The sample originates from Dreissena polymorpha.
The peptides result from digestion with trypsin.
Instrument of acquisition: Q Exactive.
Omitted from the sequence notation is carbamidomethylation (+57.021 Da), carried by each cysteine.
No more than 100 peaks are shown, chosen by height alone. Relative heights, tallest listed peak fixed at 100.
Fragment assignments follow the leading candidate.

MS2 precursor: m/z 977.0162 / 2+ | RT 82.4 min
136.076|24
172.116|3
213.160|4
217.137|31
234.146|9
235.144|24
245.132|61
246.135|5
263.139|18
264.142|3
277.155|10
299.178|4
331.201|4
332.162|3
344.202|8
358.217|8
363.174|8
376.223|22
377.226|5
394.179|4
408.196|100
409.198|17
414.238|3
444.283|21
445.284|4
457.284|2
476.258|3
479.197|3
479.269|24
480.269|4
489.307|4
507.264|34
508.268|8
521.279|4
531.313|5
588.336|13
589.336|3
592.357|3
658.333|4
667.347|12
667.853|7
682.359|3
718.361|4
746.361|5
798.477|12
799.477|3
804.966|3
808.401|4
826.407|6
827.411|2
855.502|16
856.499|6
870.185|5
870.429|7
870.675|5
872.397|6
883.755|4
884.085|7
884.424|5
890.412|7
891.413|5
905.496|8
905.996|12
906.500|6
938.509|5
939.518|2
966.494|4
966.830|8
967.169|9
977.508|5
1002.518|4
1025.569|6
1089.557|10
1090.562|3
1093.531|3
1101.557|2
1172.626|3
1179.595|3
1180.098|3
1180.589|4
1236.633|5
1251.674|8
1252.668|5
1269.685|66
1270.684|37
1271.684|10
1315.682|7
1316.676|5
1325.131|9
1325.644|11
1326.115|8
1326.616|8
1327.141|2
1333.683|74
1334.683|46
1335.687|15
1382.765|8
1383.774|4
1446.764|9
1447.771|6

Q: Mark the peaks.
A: 234.15 -> y2 +SK; 444.28 -> y4 +PL; 531.31 -> y5 +S; 588.34 -> y6 +G; 798.48 -> y8 +PI; 855.50 -> y9 +G; 1002.52 -> y10 +M[Oxidation]; 1089.56 -> y11 +S; 1236.63 -> y12 +F; 1333.68 -> y13 +P; 667.35 -> y13²⁺; 1446.76 -> y14 +I; 245.13 -> b2 +ML; 408.20 -> b3 +Y; 507.26 -> b4 +V; 1025.57 -> y11-CH4SO; 1172.63 -> y12-CH4SO; 1269.69 -> y13-CH4SO; 1315.68 -> y13-H2O; 658.33 -> y13-H2O²⁺; 1382.77 -> y14-CH4SO; 217.14 -> a2; 479.27 -> a4; 213.16 -> VI internal; 235.14 -> YV-CO internal; 263.14 -> YV internal; 277.16 -> LY internal; 332.16 -> PFS internal; 376.22 -> LYV internal; 457.28 -> VIPF internal; 479.20 -> PFSM[Oxidation] internal; 489.31 -> LYVI internal; 136.08 -> immonium Y; 246.14 -> b2 isotope; 264.14 -> YV internal isotope; 377.23 -> LYV internal isotope; 409.20 -> b3 isotope; 445.28 -> y4 isotope; 480.27 -> a4 isotope; 508.27 -> b4 isotope; 589.34 -> y6 isotope; 667.85 -> y13²⁺ isotope; 799.48 -> y8 isotope; 856.50 -> y9 isotope; 1090.56 -> y11 isotope; 1270.68 -> y13-CH4SO isotope; 1271.68 -> y13-CH4SO 2nd isotope; 1316.68 -> y13-H2O isotope; 1334.68 -> y13 isotope; 1335.69 -> y13 2nd isotope; 1383.77 -> y14-CH4SO isotope; 1447.77 -> y14 isotope

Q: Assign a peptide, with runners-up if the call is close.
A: {"MLYVIPFSM[Oxidation]GPIGSPLSK": "99%"}

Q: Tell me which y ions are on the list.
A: y2, y4, y5, y6, y8, y9, y10, y11, y12, y13 and y14.

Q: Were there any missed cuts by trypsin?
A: No missed cleavages.